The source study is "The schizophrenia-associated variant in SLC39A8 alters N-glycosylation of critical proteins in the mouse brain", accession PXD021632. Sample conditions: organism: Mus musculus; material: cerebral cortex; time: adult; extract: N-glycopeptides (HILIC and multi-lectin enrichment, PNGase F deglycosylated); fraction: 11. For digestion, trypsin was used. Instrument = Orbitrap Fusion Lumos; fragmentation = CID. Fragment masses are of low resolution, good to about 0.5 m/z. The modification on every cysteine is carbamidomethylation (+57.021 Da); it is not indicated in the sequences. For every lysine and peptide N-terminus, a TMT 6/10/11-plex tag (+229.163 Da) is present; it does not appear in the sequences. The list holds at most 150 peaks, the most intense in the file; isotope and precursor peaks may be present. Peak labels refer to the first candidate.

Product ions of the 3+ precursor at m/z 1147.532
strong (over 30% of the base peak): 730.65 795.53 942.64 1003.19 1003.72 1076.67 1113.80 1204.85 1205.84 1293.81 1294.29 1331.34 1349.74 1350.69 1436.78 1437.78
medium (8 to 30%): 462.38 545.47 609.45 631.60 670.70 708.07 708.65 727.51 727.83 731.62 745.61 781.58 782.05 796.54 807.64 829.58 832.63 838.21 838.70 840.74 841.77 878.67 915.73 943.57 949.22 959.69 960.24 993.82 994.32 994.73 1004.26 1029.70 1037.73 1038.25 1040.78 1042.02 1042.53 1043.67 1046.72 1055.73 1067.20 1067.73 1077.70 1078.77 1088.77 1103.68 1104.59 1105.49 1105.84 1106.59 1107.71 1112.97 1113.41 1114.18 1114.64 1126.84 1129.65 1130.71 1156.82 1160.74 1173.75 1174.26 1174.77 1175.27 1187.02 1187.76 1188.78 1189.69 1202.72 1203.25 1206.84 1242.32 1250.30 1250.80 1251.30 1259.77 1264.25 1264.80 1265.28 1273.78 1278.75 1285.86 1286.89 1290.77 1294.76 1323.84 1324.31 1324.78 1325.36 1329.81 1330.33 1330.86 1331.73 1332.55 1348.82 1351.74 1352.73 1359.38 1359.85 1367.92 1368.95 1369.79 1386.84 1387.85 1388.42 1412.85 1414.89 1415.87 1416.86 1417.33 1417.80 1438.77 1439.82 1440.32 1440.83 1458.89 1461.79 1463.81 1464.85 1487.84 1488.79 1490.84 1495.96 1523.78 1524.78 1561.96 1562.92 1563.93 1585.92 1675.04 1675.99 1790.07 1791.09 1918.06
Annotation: 462.38 -> y4 | 609.45 -> y5 +M[+15.9949] | 795.53 -> y6 +W | 942.64 -> y7 +F | 1349.74 -> y10 +PFY | 1436.78 -> y11 +S | 1523.78 -> y12 +S | 631.60 -> b5 | 730.65 -> b6 +V | 915.73 -> b8 +GQ | 1043.67 -> b9 +Q | 1156.82 -> b10 +L | 1285.86 -> b11 +E | 1414.89 -> b12 +E | 1561.96 -> b13 +F | 1675.04 -> b14 +L | 838.21 -> b14^2 | 1790.07 -> b15 +N[+0.9840] | 1918.06 -> b16 +Q | 959.69 -> b16^2 | 1003.19 -> b17^2 +S | 1046.72 -> b18^2 +S | 1250.30 -> b21^2 +PFY | 1323.84 -> b22^2 +F | 1416.86 -> b23^2 +W | 1331.73 -> y10-18 | 731.62 -> b6 isotope | 796.54 -> y6 isotope | 943.57 -> y7 isotope | 1286.89 -> b11 isotope | 1332.55 -> y10-18 isotope | 1350.69 -> y10 isotope | 1415.87 -> b12 isotope | 1437.78 -> y11 isotope | 1524.78 -> y12 isotope | 1675.99 -> b14 isotope | 1791.09 -> b15 isotope
Suggested sequence: SGSGLVGQQLEEFLN[+0.9840]QSSPFYFWM[+15.9949]N[+0.9840]GDR, 65%; SGSGLVGQQLEEFLNQ[+0.9840]SSPFYFWM[+15.9949]N[+0.9840]GDR, 15%; something unlisted, 20%
Neutral mass: 3439.574 Da